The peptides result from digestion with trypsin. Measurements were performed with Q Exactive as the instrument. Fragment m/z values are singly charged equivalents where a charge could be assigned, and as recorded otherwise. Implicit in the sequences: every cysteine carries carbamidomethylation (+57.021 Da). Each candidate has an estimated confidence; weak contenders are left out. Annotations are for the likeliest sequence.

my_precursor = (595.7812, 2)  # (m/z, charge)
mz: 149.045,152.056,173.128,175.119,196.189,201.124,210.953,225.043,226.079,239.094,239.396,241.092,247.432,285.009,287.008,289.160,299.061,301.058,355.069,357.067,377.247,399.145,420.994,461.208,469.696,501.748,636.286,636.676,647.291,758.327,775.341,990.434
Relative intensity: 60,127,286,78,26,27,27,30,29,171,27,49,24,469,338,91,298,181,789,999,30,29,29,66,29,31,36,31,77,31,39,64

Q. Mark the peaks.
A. 175.119 = y1+ +R | 289.160 = y2+ +N | 461.208 = y4+ +GD | 647.291 = y5+ +W | 775.341 = y6+ +Q | 990.434 = y8+ +SQ | 201.124 = b2+ +SL | 758.327 = y6-NH3+ | 173.128 = a2+

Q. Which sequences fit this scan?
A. SLSQQWGDNR [99%]

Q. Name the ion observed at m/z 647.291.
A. The identity of the m/z 647.291 peak is y5+: the last 5 residues (WGDNR), charge 1+.